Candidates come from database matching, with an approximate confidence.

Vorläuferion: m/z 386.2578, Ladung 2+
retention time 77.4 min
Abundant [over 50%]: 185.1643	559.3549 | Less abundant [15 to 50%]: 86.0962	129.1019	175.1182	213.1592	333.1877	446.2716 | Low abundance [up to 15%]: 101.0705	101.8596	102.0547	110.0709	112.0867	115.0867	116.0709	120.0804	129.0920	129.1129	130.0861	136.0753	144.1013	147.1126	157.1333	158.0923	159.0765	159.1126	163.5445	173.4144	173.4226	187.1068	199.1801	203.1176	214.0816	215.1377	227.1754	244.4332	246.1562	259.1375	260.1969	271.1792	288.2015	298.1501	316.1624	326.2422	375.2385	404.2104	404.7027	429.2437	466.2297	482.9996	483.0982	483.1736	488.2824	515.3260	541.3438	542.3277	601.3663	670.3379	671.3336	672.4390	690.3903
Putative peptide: VLILSAR 0.25 or VLLLSAR 0.25 or VLLISAR 0.25 or VLLLGTR 0.15
Precursor neutral mass: 770.501 Da
Identified fragments (first sequence): 86.10 = immonium L/I, 112.09 = immonium R-NH3, 129.11 = immonium R, 158.09 = y1-NH3, 159.08 = internal SA, 175.12 = y1, 185.16 = a2, 199.18 = internal LI-CO, 213.16 = b2, 227.18 = internal LI, 246.16 = y2, 271.18 = y5-H2O++, 316.16 = y3-NH3, 326.24 = b3, 333.19 = y3, 429.24 = y4-NH3, 446.27 = y4, 541.34 = y5-H2O, 542.33 = y5-NH3, 559.35 = y5, 672.44 = y6

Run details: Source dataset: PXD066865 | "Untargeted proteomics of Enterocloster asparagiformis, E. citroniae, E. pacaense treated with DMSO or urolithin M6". Sample conditions: material: cell lysate; treatment: vehicle (DMSO); time: 4 h. The proteins had been digested by trypsin. Acquisition instrument: Orbitrap Fusion.